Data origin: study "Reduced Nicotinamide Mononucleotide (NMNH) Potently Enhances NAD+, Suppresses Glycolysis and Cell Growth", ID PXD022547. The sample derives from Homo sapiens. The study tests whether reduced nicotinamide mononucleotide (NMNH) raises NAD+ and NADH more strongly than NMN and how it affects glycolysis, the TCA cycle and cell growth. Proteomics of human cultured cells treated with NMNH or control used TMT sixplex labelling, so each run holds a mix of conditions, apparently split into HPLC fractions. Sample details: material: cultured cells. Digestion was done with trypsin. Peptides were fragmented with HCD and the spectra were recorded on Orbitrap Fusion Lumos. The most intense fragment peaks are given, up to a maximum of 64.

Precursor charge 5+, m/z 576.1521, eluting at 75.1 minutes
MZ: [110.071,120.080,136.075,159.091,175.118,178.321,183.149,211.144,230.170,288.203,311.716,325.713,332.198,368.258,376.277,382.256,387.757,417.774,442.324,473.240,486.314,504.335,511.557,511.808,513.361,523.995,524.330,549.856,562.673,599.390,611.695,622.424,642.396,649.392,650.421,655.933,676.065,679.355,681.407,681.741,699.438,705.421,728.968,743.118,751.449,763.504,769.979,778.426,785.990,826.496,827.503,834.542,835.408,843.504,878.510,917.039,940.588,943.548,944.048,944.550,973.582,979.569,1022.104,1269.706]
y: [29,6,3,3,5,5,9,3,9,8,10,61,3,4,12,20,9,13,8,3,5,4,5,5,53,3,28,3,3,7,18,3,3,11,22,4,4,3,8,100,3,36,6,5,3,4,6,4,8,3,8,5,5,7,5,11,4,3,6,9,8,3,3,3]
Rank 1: (tmt)-VLAHLAPLFDNPK(tmt)LDK(tmt)ELR 0.99
Elemental formula: C125[13C]12H225N30[15N]3O33 | Share of listed intensity explained: 77% | From protein: Integrator complex subunit 3 (INTS3, Q68E01) | Taxon: Homo sapiens | Measured neutral mass: 2875.724 Da
Fragment ions: 681.741 y13+++, 325.713 b4++, 513.361 b3, 705.421 y14+++, 110.071 immonium H, 524.330 y9+++, 650.421 b4, 382.256 b5++, 611.695 y11+++, 417.774 b6++, 917.039 y11++, 649.392 y12+++, 183.149 internal-PL-CO, 230.170 tag ion, 387.757 y4++, 288.203 y2, 442.324 b2, 973.582 y12++, 785.990 y9++, 843.504 y10++, 120.080 immonium F, 728.968 y8++, 743.118 y15+++, 834.542 b6, 486.314 y8+++, 175.118 y1, 763.504 b5, 622.424 a4, 211.144 internal-PL, 562.673 y10+++, 473.240 internal-PLFD, 1022.104 y13++